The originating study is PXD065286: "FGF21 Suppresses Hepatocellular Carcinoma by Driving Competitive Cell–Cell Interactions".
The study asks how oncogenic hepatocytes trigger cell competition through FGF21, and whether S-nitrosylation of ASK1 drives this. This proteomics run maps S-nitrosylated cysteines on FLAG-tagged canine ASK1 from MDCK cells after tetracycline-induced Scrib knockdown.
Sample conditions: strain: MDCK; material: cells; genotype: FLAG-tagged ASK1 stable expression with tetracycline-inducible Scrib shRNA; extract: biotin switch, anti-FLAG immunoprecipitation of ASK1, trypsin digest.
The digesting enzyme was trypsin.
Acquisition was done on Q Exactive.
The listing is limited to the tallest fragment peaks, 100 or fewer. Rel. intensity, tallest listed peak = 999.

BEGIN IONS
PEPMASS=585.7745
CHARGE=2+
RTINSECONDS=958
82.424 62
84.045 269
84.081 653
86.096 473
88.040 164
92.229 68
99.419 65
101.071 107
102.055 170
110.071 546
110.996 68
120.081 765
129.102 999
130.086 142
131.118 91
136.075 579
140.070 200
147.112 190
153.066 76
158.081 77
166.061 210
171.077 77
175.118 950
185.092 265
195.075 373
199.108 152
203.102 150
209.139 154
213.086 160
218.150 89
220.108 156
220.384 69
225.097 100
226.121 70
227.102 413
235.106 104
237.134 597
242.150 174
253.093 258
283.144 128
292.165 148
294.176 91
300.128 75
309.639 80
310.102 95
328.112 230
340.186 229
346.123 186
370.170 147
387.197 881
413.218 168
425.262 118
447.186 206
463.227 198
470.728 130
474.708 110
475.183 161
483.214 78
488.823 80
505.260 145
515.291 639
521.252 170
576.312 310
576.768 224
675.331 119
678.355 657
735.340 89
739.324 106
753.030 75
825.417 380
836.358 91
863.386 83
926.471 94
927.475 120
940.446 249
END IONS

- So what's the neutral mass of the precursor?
  It is 1169.534 Da, since (m/z − 1.00728) × 2 gives that value.

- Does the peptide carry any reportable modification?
  No, nothing to report.

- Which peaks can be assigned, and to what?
  84.045: E-H2O immonium
84.081: K-NH3 immonium
88.040: D immonium
102.055: a1
120.081: F immonium
136.075: Y immonium
175.118: y1
203.102: a2
213.086: b2-H2O
292.165: internal YK
328.112: b3-H2O
346.123: b3
370.170: y3-NH3
387.197: y3
413.218: y6++
470.728: y7++
475.183: b4-H2O
515.291: y4
521.252: y8++
576.768: parent-H2O++
678.355: y5
825.417: y6
863.386: b7-H2O
940.446: y7

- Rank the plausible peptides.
  1. ETDFYKPDR (prob. 99%)

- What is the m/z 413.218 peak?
  What appears at m/z 413.218 is y6++, namely the last 6 residues (FYKPDR), charge 2+.

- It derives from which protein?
  Transmembrane protein 40 (TMEM40, A0A8C0TGR4), residues 27 to 35.

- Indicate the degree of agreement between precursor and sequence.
  Calculation gives m/z 585.7749, hence an error of -0.7 ppm.

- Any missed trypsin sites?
  Missed cleavages: none.